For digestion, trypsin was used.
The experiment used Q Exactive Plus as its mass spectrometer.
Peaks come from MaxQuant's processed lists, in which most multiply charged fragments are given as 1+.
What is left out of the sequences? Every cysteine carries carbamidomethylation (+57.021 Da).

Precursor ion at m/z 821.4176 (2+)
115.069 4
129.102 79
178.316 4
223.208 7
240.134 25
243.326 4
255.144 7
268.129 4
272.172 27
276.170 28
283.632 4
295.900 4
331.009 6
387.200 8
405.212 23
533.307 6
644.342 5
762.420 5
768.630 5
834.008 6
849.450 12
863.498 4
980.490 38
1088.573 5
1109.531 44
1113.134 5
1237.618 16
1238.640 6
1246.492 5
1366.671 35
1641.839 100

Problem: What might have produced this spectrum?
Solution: FKEKEMSFETIPR, 99%

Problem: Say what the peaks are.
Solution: y2-NH3+ = 255.144 | y2+ = 272.172 | b2+ = 276.170 | b3-H2O+ = 387.200 | b3+ = 405.212 | b4+ = 533.307 | b5-H2O+ = 644.342 | y6+ = 762.420 | y7+ = 849.450 | y8+ = 980.490 | y9+ = 1109.531 | y10+ = 1237.618 | y11+ = 1366.671 | parent+ = 1641.839

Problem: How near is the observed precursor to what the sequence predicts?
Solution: Error in ppm: -1.6 (calculated m/z 821.4189).